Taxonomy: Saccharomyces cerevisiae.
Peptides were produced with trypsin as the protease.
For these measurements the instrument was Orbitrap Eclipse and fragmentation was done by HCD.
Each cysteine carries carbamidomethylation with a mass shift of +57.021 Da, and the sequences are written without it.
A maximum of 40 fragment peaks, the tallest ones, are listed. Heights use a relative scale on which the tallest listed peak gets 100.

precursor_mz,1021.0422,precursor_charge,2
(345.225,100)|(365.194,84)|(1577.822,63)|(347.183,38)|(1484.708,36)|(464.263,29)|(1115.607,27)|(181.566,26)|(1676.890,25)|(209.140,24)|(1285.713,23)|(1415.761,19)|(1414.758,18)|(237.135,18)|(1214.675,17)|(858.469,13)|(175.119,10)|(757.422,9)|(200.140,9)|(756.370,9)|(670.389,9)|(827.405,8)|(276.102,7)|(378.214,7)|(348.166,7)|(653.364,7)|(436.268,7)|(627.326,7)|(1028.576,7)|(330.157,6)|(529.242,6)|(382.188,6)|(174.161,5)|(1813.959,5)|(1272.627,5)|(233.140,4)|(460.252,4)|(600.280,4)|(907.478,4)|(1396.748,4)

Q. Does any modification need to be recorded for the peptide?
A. Yes. Modification(s): acetylation on K10 and acetylation on K16.

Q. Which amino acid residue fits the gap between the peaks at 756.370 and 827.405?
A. The separation is 71.035, consistent with alanine (A) at residue mass 71.037.

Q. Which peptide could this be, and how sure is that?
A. NIHVYEAVSK(+42.01)TSPLDK(+42.01)R
Assignment confidence: 90%

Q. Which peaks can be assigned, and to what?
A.
175.119,y1
200.140,a2
209.140,int. HV-CO
237.135,int. HV
345.225,y2
347.183,b3-H2O
348.166,b3-NH3
365.194,b3
436.268,a4
460.252,y3
464.263,b4
529.242,int. HVYE
627.326,b5
653.364,y5-NH3
670.389,y5
756.370,b6
757.422,y6
827.405,b7
858.469,y7
907.478,y15^2+
1028.576,y8
1115.607,y9
1214.675,y10
1285.713,y11
1396.748,y12-H2O
1414.758,y12
1415.761,y12 M+1
1577.822,y13
1676.890,y14
1813.959,y15

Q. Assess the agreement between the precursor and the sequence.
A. Since the calculated m/z is 1021.0393, the error works out to +2.9 ppm.

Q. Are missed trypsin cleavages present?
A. It has none.

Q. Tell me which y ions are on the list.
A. y1, y2, y3, y5, y6, y7, y8, y9, y10, y11, y12, y13, y14 and y15.